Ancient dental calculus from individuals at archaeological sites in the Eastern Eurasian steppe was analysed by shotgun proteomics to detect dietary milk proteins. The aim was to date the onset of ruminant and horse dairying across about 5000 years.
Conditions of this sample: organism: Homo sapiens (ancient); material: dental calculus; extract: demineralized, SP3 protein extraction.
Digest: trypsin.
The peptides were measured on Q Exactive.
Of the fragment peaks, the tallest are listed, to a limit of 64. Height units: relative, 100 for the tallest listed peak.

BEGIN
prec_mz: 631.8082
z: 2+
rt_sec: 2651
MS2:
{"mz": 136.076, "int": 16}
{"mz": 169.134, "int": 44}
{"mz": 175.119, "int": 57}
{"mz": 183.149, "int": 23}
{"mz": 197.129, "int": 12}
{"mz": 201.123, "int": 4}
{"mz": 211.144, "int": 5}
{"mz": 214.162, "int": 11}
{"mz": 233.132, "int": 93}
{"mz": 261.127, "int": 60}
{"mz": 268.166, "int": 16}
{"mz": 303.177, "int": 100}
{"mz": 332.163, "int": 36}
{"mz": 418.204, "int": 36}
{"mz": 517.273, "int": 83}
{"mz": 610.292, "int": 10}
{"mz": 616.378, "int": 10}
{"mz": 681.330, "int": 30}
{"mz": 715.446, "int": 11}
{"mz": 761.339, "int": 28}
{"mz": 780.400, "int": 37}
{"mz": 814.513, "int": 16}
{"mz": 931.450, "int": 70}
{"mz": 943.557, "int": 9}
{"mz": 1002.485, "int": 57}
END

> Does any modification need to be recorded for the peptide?
Modified: yes (oxidation on M1 and deamidation on N9).

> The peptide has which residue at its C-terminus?
Arginine (R).

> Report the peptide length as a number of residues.
Length: 12 residues.

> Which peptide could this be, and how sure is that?
M(ox)LAGLEDVN(deam)AGR
Confidence in the match: 0.99
Competing matches: none

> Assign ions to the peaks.
175.119,y1
197.129,b2-CH4SO
233.132,a2
261.127,b2
268.166,b3-CH4SO
303.177,y3
332.163,b3
418.204,y4
517.273,y5
761.339,y7
931.450,y9
1002.485,y10

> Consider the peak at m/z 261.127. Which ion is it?
The ion b2 accounts for m/z 261.127: the first 2 residues (ML), charge 1+.

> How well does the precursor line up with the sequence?
The calculated m/z is 631.8059, so the error is +3.6 ppm.

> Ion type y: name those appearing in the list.
y1, y3, y4, y5, y7, y9 and y10.